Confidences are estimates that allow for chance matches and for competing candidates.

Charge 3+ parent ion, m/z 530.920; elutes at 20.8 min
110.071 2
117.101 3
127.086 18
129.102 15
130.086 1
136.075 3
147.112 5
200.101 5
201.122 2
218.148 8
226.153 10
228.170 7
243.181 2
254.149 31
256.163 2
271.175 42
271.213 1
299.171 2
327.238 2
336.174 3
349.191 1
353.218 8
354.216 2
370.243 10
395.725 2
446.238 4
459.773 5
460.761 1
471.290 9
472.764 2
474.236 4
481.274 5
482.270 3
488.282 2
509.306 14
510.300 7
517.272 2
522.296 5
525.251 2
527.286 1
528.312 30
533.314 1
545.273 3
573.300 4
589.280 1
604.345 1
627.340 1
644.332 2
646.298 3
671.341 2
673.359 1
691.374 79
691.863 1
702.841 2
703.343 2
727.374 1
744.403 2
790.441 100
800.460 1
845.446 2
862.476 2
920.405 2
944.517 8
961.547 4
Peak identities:
ion	m/z
y(6)++	336.174
y(4)	446.238
y(10)++	525.251
y(11)++	589.280
y(12)++	646.298
y(6)	671.341
y(13)++	702.841
y(13)++ iso1	703.343
b(9)	920.405
Sequence: ADLNQGIGEPQSPSR and a sodium ion in place of a proton (+21.982 Da), position not fixed by the fragments (prob. 0.35)

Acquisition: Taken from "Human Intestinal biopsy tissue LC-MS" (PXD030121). Sampled organism(s): Homo sapiens. Recorded for this sample: material: colon biopsy tissue; clinical group: severe ulcerative colitis; treatment: none (no infliximab history). Protease for the digest: trypsin. The instrument in this experiment was Orbitrap Exploris 480; ions were fragmented by HCD.